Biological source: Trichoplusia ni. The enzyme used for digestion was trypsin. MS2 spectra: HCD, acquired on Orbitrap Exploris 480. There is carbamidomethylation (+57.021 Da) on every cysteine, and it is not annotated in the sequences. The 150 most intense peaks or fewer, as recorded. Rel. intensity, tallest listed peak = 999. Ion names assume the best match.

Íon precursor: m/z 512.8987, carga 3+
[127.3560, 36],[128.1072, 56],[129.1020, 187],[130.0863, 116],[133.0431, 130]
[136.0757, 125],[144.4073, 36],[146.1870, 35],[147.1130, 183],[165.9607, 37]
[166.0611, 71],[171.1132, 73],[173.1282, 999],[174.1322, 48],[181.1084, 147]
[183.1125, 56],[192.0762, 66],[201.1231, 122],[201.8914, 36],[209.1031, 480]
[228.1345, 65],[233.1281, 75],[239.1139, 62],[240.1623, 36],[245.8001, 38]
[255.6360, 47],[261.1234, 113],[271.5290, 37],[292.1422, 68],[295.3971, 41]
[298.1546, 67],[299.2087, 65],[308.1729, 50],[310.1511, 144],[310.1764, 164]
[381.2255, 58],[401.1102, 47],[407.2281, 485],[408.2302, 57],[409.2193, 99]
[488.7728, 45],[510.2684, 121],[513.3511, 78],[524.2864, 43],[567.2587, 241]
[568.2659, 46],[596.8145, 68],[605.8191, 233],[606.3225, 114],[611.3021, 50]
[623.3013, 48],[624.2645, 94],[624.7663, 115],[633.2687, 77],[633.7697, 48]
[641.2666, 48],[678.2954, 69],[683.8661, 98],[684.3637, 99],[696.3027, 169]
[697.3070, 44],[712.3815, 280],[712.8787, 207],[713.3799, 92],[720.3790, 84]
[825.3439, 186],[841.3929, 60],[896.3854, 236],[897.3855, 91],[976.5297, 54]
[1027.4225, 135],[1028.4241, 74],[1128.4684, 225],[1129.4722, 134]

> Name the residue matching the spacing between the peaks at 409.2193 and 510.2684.
Observed difference: 101.0491. Matching residue: threonine (T). Residue mass: 101.0477.

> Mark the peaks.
{"173.1282": "a(2)", "407.2281": "y(3)", "209.1031": "internal AH", "567.2587": "y(4)", "896.3854": "y(7)", "1128.4684": "y(9)", "129.1020": "y(1)-H2O", "825.3439": "y(6)", "147.1130": "y(1)", "696.3027": "y(5)", "310.1764": "y(2)", "181.1084": "internal AH-CO", "310.1511": "internal AHT", "1027.4225": "y(8)", "1129.4722": "y(9) 13C", "133.0431": "Imm-C(cam)", "136.0757": "Imm-Y", "201.1231": "b(2)", "510.2684": "b(5)", "130.0863": "y(1)-NH3", "624.7663": "y(10)-H2O 2+ 13C", "261.1234": "internal PY", "409.2193": "b(4)", "624.2645": "y(10)-H2O 2+", "897.3855": "y(7) 13C", "633.2687": "y(10) 2+", "233.1281": "internal PY-CO", "1028.4241": "y(8) 13C", "171.1132": "internal VA", "678.2954": "y(5)-H2O", "292.1422": "internal AHT-H2O", "239.1139": "internal HT", "841.3929": "b(8)", "381.2255": "a(4)", "408.2302": "y(3) 13C", "183.1125": "b(2)-H2O", "308.1729": "internal VAH", "174.1322": "a(2) 13C", "623.3013": "b(6)-H2O", "633.7697": "y(10) 2+ 13C", "255.6360": "b(5) 2+", "568.2659": "y(4) 13C", "697.3070": "y(5) 13C"}

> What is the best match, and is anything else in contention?
#1 TVAHTMAEECPYK	99%

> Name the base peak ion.
The m/z 173.1282 peak is a(2), meaning the first 2 residues (TV), charge 1+, minus CO.

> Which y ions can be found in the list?
y1, y2, y3, y4, y5, y6, y7, y8, y9 and y10.